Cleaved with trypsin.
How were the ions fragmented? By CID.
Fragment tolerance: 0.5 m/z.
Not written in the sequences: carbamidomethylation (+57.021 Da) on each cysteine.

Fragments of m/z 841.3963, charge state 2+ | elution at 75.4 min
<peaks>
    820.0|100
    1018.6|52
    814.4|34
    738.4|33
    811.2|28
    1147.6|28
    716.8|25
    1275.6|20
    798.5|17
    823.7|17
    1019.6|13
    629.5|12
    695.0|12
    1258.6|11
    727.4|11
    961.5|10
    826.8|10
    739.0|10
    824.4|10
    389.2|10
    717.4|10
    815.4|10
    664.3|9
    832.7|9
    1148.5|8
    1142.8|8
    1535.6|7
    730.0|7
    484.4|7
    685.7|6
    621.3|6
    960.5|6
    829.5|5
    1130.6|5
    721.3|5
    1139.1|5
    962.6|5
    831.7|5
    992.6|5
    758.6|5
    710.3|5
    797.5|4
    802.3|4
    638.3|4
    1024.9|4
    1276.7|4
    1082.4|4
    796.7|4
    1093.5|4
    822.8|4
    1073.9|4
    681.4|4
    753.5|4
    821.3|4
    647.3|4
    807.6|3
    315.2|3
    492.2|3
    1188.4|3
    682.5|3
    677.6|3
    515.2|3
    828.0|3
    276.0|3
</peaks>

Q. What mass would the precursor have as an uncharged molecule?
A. 1680.778 Da, obtained as 2 × (m/z − 1.00728).

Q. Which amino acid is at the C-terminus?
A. Lysine (K).

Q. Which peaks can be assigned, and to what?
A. y4 at 484.4 | y6 at 727.4 | y7 at 814.4 | y8 at 961.5 | y9 at 1018.6 | y10 at 1147.6 | y11 at 1275.6 | y11++ at 638.3 | y12++ at 695.0 | y13++ at 738.4 | b5 at 664.3 | b6 at 721.3 | b13 at 1535.6 | y6-NH3 at 710.3 | y11-NH3 at 1258.6 | y11-H2O++ at 629.5 | b2-H2O at 276.0 | b3-H2O at 389.2 | b5-NH3 at 647.3 | precursor-H2O++ at 832.7 | y7 isotope at 815.4 | y8 isotope at 962.6 | y9 isotope at 1019.6 | y10 isotope at 1148.5 | y11 isotope at 1276.7

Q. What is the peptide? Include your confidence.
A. (carb)-YSIQEGFSNESHLK
Chance of being right: 85%

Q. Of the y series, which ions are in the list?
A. y4, y6, y7, y8, y9, y10, y11, y12 and y13.